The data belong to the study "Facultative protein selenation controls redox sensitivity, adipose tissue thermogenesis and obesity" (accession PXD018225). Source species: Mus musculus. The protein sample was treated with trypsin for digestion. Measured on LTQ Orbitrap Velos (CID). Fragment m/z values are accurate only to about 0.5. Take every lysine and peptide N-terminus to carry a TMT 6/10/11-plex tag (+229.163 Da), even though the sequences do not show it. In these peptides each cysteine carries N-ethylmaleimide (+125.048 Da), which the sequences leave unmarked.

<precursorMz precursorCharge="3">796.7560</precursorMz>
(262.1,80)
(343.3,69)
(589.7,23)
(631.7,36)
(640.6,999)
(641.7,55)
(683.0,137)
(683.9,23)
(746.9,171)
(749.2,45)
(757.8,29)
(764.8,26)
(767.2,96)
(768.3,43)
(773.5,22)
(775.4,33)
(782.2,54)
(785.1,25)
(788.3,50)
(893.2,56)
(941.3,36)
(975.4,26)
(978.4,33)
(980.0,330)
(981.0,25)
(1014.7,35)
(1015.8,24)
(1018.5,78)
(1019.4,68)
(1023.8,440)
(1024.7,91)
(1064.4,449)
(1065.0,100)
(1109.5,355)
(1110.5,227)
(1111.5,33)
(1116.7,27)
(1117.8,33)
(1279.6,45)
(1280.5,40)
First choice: LPPATSTPDPSKTEMDSR 90%
PTMs: only the fixed ones | Elemental formula: C96[13C]8H172N24[15N]2O35S | Calculated mass: 2387.2408 Da | Mass error: +2.2 ppm | Share of listed intensity explained: 67% | Bonds covered: 5 of 17 | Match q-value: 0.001 | Neutral mass: 2387.246 Da | Order not fixed by the main ion series: P2-T7, P8-D9, P10-E14, M15-D16, S17-R18
What each peak is: 640.6 = y9++, 1064.4 = b16++, 1023.8 = y17++, 1109.5 = b9, 1110.5 = b9 iso1, 746.9 = y11++, 683.0 = y17+++, 262.1 = y2, 343.3 = b1, 1279.6 = y9, 1280.5 = y9 iso1, 941.3 = b14++